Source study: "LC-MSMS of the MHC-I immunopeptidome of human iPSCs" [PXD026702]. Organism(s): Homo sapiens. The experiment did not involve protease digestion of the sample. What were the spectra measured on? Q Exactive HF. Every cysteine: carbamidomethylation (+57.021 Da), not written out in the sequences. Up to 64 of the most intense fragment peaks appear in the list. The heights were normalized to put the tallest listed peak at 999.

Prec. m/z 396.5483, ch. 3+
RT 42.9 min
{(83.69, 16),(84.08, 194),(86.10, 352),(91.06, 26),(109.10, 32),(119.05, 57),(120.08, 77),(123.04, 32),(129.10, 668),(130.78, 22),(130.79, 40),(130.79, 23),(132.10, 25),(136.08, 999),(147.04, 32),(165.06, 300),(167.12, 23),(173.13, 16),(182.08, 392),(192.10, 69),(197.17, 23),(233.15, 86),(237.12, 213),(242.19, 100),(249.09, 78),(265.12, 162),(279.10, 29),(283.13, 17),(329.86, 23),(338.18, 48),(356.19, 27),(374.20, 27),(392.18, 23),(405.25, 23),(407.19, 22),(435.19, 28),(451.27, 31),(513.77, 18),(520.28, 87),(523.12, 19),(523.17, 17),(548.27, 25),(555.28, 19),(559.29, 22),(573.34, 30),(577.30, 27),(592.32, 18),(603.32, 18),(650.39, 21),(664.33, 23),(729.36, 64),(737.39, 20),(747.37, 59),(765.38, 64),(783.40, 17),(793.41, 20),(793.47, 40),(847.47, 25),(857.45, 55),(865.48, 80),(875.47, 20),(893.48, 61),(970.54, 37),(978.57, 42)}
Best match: IKYDLKGSTY
Estimated probability: 0.99
Alternative assignments: none found
Modified residues: none
Elemental formula: C55H86N12O17
Calculated monoisotopic mass: 1186.6234 Da
Precursor error: -0.3 ppm
Cleavages seen: 6 of 9
Neutral mass: 1186.623 Da
Matched peaks: y1 at 182.08 | y2 at 283.13 | y5 at 555.28 | b2 at 242.19 | b3 at 405.25 | b4 at 520.28 | y2-H2O at 265.12 | y7-H2O at 765.38 | int YD at 279.10 | int KGST at 374.20 | int YDL at 392.18 | int KYD at 407.19 | Imm-K-NH3 at 84.08 | Imm-L/I at 86.10 | Imm-Y at 136.08